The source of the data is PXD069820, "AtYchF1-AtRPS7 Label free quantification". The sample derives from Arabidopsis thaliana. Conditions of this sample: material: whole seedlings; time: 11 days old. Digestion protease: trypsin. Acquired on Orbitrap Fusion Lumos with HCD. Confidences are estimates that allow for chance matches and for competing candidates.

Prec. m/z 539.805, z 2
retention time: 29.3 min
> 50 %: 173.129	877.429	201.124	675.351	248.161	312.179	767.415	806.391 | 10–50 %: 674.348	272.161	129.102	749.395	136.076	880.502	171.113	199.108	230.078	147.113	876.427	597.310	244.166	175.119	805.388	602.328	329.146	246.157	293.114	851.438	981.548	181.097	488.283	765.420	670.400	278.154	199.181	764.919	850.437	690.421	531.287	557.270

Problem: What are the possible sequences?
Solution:
1. PTIGIAVDHR - 99%

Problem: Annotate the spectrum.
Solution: 171.113 is a2 | 175.119 is y1 | 181.097 is b2-H2O | 199.108 is b2 | 272.161 is int(TIG) | 312.179 is y2 | 531.287 is precursor-NH3^2 | 597.310 is y5 | 880.502 is y8 | 981.548 is y9

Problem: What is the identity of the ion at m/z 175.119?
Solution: You are looking at y1 at m/z 175.119, which corresponds to the last residue (R), charge 1+.

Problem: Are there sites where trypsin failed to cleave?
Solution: There are none.

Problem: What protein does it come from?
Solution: Large ribosomal subunit protein eL13z (RPL13B, P41127), residues 90 to 99; it is shared, with other genes numbering 2.

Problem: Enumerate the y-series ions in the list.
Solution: y1, y2, y5, y8 and y9.